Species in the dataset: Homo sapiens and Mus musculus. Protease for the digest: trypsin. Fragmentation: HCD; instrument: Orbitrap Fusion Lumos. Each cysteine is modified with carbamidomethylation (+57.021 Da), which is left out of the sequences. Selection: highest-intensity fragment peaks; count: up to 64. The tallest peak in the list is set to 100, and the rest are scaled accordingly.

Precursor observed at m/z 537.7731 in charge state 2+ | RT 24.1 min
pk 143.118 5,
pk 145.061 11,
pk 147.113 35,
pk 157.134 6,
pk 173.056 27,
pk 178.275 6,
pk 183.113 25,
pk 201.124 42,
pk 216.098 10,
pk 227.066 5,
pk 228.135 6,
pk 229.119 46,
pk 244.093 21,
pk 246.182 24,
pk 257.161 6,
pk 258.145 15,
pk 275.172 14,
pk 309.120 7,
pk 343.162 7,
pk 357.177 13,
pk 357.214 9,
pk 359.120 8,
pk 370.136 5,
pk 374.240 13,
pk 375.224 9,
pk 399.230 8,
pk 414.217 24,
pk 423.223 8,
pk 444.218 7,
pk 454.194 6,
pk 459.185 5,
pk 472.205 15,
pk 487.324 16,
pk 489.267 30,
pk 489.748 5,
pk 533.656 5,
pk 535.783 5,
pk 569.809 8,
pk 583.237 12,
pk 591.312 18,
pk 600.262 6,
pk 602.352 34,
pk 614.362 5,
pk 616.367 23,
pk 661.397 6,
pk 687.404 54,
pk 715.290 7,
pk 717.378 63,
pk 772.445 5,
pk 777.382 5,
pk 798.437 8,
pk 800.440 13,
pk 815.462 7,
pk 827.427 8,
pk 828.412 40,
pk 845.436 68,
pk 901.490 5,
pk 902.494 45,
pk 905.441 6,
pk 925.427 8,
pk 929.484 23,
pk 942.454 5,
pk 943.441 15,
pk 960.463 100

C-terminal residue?
K, lysine.

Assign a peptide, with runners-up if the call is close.
[+43.0058]-ESQAELVQK
Probability correct: 90%

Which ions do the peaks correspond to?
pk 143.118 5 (n/a),
pk 145.061 11 (a1+),
pk 147.113 35 (y1+),
pk 157.134 6 (n/a),
pk 173.056 27 (b1+),
pk 178.275 6 (n/a),
pk 183.113 25 (n/a),
pk 201.124 42 (n/a),
pk 216.098 10 (n/a),
pk 227.066 5 (n/a),
pk 228.135 6 (n/a),
pk 229.119 46 (n/a),
pk 244.093 21 (n/a),
pk 246.182 24 (n/a),
pk 257.161 6 (y2-H2O+),
pk 258.145 15 (y2-NH3+),
pk 275.172 14 (y2+),
pk 309.120 7 (n/a),
pk 343.162 7 (n/a),
pk 357.177 13 (n/a),
pk 357.214 9 (y3-NH3+),
pk 359.120 8 (n/a),
pk 370.136 5 (b3-H2O+),
pk 374.240 13 (y3+),
pk 375.224 9 (n/a),
pk 399.230 8 (y7-H2O++),
pk 414.217 24 (n/a),
pk 423.223 8 (n/a),
pk 444.218 7 (n/a),
pk 454.194 6 (n/a),
pk 459.185 5 (b4+),
pk 472.205 15 (n/a),
pk 487.324 16 (y4+),
pk 489.267 30 (n/a),
pk 489.748 5 (n/a),
pk 533.656 5 (n/a),
pk 535.783 5 (n/a),
pk 569.809 8 (n/a),
pk 583.237 12 (n/a),
pk 591.312 18 (n/a),
pk 600.262 6 (n/a),
pk 602.352 34 (n/a),
pk 614.362 5 (n/a),
pk 616.367 23 (y5+),
pk 661.397 6 (n/a),
pk 687.404 54 (y6+),
pk 715.290 7 (n/a),
pk 717.378 63 (n/a),
pk 772.445 5 (n/a),
pk 777.382 5 (n/a),
pk 798.437 8 (y7-NH3+),
pk 800.440 13 (n/a),
pk 815.462 7 (y7+),
pk 827.427 8 (n/a),
pk 828.412 40 (n/a),
pk 845.436 68 (n/a),
pk 901.490 5 (n/a),
pk 902.494 45 (y8+),
pk 905.441 6 (n/a),
pk 925.427 8 (n/a),
pk 929.484 23 (n/a),
pk 942.454 5 (n/a),
pk 943.441 15 (n/a),
pk 960.463 100 (n/a)

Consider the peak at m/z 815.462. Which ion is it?
The ion at m/z 815.462 is y7+, corresponding to the last 7 residues (QAELVQK), charge 1+.